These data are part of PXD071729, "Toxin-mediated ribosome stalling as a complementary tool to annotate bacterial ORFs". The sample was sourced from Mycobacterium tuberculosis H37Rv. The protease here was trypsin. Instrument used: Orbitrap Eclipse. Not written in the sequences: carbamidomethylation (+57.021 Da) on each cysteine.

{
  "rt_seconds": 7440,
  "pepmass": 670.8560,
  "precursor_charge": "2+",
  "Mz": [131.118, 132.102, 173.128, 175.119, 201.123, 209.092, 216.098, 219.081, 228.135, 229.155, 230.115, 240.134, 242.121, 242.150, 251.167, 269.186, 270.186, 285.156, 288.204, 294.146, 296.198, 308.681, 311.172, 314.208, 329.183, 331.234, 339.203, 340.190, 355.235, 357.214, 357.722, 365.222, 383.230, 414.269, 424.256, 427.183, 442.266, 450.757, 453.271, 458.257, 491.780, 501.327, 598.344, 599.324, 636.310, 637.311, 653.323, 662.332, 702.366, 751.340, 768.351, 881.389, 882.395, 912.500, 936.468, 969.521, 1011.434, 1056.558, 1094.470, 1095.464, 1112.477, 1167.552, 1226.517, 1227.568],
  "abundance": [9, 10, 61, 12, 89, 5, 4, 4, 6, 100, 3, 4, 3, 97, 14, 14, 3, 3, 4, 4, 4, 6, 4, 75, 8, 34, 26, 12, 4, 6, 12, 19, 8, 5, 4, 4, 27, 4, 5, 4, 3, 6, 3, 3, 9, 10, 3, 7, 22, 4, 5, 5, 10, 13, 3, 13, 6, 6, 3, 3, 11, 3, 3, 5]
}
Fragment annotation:
y6	702.366
y8 +PL	912.500
y9 +G	969.521
y10 +S	1056.558
b3 +IGN	285.156
y4-H2O	458.257
precursor-NH3++	662.332
Peptide: IGNSGPLPEEISK
Confidence: 65%